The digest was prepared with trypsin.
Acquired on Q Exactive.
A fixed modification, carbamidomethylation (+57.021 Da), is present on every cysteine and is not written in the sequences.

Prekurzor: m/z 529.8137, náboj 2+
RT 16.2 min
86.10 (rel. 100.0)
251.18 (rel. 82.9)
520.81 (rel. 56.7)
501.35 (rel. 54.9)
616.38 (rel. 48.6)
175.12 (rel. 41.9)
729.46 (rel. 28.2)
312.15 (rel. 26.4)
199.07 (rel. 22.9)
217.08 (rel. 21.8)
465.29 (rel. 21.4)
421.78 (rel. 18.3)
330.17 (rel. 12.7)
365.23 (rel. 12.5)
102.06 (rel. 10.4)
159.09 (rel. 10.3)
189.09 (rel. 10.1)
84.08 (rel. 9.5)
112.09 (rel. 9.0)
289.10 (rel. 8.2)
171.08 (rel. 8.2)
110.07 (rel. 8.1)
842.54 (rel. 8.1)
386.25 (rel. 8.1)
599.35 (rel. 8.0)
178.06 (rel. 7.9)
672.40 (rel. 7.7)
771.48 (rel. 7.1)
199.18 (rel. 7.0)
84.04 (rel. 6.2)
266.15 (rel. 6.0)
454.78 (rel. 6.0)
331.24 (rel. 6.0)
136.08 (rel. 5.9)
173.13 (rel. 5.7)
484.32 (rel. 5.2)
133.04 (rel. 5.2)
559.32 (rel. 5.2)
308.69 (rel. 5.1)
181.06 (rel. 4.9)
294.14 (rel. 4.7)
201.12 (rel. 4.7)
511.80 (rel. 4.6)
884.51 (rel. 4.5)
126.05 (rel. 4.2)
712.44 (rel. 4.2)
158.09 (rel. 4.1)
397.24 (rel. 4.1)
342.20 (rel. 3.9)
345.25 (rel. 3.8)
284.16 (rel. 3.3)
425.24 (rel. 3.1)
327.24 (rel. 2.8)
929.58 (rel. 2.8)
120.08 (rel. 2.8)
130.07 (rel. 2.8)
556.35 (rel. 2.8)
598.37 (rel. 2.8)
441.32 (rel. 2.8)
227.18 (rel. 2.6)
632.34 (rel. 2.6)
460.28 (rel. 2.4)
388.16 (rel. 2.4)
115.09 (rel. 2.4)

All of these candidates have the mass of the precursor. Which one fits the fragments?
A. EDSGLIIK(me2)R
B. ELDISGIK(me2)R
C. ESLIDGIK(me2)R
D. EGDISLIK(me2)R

C
Totals of matched b and y ions: 5 for A, 7 for B, 15 for C and 5 for D.

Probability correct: 0.90
Explained peaks:
m/z 84.04: Imm-E-H2O
m/z 86.10: Imm-L/I
m/z 102.06: a1+
m/z 112.09: Imm-R-NH3
m/z 158.09: y1-NH3+
m/z 173.13: internal-SL-CO
m/z 175.12: y1+
m/z 189.09: a2+
m/z 199.07: b2-H2O+
m/z 199.18: internal-LI-CO
m/z 201.12: internal-SL
m/z 217.08: b2+
m/z 227.18: internal-LI
m/z 251.18: y4++
m/z 308.69: y5++
m/z 312.15: b3-H2O+
m/z 327.24: internal-GIK(me2)
m/z 330.17: b3+
m/z 331.24: y2+
m/z 342.20: internal-LID
m/z 365.23: y6++
m/z 421.78: y7++
m/z 425.24: b4-H2O+
m/z 465.29: y8++
m/z 484.32: y4-NH3+
m/z 501.35: y4+
m/z 520.81: precursor-H2O++
m/z 598.37: y5-H2O+
m/z 599.35: y5-NH3+
m/z 616.38: y5+
m/z 712.44: y6-NH3+
m/z 729.46: y6+
m/z 842.54: y7+
m/z 884.51: b8+
m/z 929.58: y8+